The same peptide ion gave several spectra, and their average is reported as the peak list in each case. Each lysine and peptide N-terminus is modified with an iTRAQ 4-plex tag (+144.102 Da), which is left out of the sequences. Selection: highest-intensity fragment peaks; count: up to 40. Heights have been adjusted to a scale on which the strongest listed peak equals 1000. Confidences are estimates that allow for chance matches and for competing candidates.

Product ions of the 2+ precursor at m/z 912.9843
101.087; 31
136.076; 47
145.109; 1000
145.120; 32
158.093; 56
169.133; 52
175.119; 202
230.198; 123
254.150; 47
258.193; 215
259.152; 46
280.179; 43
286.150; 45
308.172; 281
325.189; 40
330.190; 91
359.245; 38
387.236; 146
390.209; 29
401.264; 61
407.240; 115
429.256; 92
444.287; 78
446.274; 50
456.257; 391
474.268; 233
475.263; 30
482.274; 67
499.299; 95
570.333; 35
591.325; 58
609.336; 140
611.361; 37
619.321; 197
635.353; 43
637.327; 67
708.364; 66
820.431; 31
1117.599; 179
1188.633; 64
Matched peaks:
- 145.109: whole tag
- 456.257: b3-H2O+
- 474.268: b3+
- 258.193: b1+
- 175.119: y1+
- 619.321: b4-H2O+
- 1117.599: y11+
- 387.236: b2+
- 609.336: a4+
- 230.198: a1+
- 499.299: y5+
- 482.274: y5-NH3+
- 637.327: b4+
- 708.364: b5+
- 1188.633: y12+
- 158.093: y1-NH3+
- 446.274: a3+
- 136.076: immonium Y
- 254.150: int(PVG)
- 286.150: y3-NH3+
- 325.189: int(APVG)
- 359.245: a2+
- 570.333: y6+
- 820.431: y8+
Peptide: IESYAPSLSYAPVGAR
Assignment confidence: confident, 99%
Formula: C80[13C]3H129N20[15N]O25
Calculated mass: 1823.9539 Da
Share of listed intensity explained: 76%
Bond coverage: 9 of 15
Species: Arabidopsis thaliana
Order not shown by the fragments: P6-L8, S9-Y10, P12-A15

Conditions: Taxon: Arabidopsis thaliana. These are HCD spectra.